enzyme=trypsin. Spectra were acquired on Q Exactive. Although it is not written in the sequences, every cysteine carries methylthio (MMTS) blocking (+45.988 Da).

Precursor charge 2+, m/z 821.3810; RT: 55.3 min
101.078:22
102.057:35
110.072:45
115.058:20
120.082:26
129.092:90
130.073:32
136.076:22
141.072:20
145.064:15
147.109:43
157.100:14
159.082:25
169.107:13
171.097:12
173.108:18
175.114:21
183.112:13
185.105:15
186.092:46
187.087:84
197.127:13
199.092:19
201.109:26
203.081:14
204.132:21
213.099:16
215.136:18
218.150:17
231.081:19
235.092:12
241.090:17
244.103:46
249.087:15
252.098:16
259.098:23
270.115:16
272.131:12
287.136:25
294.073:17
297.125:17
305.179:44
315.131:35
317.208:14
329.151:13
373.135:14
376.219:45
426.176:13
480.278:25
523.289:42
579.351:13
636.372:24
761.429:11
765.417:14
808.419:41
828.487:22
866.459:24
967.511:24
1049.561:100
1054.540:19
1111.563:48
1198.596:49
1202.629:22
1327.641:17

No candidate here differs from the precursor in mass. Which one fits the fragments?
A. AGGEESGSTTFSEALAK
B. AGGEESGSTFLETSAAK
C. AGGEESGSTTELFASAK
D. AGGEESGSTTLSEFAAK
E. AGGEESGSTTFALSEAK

Candidate C.

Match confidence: 99%
Ion assignments:
mz,ion
102.057,imm(E)
120.082,imm(F)
218.150,y2+
287.136,a4+
305.179,y3+
315.131,b4+
373.135,int. GGEE
376.219,y4+
523.289,y5+
636.372,y6+
765.417,y7+
866.459,y8+
967.511,y9+
1054.540,y10+
1111.563,y11+
1198.596,y12+
1327.641,y13+